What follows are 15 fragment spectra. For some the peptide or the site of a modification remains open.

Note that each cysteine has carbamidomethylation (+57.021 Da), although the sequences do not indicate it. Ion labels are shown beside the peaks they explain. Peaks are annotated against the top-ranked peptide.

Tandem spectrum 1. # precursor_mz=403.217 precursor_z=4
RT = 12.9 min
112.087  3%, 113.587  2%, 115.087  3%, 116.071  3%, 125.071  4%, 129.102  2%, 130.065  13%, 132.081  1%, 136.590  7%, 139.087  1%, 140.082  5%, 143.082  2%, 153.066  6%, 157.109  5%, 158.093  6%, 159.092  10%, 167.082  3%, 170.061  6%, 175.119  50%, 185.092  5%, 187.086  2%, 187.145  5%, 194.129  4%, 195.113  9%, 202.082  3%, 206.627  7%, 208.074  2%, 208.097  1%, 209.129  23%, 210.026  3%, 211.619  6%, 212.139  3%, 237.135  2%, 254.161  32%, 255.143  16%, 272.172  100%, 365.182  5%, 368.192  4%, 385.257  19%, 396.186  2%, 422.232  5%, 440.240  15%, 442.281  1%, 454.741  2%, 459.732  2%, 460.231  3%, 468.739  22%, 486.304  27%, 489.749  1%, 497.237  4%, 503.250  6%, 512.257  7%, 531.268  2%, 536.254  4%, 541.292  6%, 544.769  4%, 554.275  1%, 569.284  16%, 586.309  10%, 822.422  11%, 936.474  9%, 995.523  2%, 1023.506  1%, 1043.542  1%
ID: not identified

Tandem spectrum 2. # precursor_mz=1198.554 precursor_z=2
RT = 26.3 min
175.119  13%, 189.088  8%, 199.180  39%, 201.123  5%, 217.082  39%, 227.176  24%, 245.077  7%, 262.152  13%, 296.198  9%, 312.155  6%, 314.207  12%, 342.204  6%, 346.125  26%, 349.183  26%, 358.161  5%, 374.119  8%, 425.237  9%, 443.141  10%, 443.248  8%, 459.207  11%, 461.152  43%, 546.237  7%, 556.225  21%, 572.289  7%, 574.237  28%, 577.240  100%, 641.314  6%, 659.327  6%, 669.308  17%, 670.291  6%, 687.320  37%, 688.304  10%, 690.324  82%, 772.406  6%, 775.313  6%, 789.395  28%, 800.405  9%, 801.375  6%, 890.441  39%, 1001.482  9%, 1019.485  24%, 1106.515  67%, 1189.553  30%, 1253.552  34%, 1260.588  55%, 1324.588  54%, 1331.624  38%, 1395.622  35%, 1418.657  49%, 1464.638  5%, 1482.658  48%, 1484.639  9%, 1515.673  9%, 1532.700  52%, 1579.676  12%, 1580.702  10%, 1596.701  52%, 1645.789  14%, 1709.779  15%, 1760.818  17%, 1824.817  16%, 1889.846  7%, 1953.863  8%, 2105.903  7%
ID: unknown

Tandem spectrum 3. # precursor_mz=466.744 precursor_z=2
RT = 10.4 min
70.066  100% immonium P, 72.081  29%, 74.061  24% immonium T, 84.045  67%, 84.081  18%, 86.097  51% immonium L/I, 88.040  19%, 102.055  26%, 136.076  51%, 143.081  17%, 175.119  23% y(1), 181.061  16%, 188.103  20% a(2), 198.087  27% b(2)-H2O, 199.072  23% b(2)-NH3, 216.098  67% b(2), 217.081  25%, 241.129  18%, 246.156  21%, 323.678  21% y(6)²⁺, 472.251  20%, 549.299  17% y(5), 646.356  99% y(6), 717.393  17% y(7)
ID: NTAPSLSSR
Match confidence: 0.85
Not ruled out: something else [0.15]
PTMs: none; Bonds covered: 4 of 8; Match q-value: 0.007; Protein's organism: Homo sapiens

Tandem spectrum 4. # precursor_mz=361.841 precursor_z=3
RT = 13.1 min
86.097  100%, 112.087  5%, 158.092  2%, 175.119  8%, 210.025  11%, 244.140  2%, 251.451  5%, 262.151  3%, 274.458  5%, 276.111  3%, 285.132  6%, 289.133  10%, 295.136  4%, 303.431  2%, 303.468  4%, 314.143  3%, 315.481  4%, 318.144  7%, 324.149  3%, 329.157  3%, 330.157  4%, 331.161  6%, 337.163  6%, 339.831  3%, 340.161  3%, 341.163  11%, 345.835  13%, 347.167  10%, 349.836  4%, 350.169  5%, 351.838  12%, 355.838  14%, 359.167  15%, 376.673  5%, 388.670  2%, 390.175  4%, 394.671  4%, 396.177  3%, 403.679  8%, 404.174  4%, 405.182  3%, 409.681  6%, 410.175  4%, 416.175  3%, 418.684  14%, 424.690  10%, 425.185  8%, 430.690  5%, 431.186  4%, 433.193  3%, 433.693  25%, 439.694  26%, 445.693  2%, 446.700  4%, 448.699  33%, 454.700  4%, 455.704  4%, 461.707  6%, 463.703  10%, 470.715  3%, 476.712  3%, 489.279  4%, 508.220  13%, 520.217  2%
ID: unidentified

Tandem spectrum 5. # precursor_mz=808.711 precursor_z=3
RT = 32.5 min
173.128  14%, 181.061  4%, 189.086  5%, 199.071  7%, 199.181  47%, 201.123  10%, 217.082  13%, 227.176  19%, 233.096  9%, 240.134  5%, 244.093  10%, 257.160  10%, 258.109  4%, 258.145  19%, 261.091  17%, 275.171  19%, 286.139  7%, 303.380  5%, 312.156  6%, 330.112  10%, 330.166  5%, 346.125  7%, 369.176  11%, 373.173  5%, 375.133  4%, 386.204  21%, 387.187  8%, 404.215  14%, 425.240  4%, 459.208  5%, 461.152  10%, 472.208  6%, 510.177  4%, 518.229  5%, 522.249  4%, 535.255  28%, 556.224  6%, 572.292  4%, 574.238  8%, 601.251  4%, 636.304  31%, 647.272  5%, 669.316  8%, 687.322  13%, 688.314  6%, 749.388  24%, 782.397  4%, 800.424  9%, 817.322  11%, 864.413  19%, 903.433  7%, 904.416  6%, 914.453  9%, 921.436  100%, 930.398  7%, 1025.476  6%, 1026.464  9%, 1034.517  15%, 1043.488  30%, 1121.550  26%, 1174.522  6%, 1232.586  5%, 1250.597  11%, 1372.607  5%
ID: no peptide assigned

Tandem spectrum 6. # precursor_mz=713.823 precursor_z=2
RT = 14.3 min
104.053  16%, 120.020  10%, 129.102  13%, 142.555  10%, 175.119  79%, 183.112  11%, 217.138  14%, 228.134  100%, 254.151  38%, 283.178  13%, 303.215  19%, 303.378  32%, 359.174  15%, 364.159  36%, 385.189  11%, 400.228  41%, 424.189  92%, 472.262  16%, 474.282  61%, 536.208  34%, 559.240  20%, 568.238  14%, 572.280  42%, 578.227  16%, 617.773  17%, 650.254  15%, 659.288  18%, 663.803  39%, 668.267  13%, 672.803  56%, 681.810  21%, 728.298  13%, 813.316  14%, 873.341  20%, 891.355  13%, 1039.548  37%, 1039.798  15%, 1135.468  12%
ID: no peptide assigned

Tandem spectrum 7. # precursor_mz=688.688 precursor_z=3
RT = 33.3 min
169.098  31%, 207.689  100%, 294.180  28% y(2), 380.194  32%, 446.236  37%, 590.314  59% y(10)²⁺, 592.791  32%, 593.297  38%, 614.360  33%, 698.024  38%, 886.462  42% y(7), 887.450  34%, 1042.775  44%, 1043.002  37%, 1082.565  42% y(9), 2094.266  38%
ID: SPITGNDLSPPVSFNLMFK
Match confidence: 0.60
Not ruled out: something else [0.40]

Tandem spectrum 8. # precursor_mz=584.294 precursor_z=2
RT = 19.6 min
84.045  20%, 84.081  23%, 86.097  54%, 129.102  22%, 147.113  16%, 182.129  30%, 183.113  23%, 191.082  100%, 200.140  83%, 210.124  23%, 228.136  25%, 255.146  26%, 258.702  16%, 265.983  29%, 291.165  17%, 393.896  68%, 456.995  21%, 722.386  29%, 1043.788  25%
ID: unassigned

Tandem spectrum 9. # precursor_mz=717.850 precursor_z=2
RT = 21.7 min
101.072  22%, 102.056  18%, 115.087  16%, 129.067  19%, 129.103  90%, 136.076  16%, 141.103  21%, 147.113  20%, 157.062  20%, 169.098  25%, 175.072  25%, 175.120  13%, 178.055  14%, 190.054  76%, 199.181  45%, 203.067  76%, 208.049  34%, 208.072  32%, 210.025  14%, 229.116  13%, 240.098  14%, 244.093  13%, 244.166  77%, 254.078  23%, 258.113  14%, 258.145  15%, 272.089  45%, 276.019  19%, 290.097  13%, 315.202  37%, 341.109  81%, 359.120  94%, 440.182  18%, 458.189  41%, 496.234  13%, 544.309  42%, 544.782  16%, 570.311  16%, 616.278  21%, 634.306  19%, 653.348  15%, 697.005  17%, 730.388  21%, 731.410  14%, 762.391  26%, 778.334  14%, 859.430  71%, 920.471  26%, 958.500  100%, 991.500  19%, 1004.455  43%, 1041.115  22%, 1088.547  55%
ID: unidentified

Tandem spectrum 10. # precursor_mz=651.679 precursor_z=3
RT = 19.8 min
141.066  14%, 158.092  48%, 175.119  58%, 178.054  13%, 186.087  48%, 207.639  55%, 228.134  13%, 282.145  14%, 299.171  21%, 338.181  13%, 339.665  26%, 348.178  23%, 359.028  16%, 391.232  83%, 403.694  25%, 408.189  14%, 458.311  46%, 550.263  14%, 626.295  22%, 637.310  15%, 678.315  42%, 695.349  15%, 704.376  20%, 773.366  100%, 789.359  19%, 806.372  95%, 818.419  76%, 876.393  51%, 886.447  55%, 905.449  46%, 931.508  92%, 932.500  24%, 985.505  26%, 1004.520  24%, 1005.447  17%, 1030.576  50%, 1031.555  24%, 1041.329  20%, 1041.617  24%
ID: unidentified

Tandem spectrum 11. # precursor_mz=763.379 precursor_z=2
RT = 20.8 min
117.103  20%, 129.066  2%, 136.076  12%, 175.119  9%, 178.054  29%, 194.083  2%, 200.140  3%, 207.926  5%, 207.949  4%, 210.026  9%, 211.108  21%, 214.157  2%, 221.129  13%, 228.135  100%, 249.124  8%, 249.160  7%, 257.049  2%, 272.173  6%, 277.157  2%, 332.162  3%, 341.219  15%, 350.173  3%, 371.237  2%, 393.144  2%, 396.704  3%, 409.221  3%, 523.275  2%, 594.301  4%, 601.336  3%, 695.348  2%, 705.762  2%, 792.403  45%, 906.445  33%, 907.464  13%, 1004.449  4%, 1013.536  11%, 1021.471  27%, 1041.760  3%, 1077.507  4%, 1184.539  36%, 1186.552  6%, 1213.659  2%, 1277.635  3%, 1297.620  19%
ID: unknown

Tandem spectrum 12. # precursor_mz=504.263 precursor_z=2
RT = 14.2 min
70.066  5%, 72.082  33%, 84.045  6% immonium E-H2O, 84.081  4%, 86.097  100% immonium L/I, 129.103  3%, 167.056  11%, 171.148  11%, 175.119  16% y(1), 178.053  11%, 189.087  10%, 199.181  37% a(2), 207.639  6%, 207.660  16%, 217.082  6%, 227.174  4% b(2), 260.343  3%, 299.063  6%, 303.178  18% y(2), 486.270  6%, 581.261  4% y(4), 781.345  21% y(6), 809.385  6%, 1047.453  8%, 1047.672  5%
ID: LIAEYDQR
Match confidence: 0.60
Not ruled out: something else [0.40]

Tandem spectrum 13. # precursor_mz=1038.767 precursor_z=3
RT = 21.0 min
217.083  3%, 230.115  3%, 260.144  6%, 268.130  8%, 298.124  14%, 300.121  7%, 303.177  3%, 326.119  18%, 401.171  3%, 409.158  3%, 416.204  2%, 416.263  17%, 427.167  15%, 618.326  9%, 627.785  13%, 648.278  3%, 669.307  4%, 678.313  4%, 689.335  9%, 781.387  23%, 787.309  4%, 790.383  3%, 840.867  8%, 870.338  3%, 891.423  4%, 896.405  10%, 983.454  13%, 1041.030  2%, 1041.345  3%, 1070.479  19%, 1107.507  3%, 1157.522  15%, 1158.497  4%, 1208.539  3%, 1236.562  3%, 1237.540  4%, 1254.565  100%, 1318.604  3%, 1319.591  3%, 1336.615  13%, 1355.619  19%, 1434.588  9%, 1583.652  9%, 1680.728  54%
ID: no confident match

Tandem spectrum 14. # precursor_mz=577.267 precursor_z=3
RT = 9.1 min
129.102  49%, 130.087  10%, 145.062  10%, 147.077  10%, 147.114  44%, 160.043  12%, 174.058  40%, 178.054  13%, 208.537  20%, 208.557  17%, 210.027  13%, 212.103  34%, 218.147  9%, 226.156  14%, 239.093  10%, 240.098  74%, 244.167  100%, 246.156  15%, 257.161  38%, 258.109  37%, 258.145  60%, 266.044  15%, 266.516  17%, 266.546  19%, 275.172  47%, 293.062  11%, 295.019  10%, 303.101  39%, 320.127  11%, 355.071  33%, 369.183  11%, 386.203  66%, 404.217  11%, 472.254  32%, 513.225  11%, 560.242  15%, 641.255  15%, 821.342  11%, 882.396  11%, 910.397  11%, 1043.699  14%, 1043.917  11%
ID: no peptide assigned

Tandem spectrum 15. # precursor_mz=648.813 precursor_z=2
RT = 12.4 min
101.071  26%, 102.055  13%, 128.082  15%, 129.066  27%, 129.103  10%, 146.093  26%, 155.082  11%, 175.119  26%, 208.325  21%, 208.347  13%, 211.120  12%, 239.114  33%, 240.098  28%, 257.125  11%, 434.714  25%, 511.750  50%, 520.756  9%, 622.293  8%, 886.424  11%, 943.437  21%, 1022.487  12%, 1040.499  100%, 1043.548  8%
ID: no confident match

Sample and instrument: Source species: Homo sapiens. Myc-VASP immunoprecipitated from HEK293 cells, SDS-PAGE band excised, reduced, alkylated, in-gel digested with ArgC or trypsin, C18 desalted; Easy nLC 1200 with PepMap C18, 45 min gradient, Q Exactive HF DDA top15 HCD. Cleavage enzyme: trypsin. Instrument used: Q Exactive HF. Fragmentation used: HCD.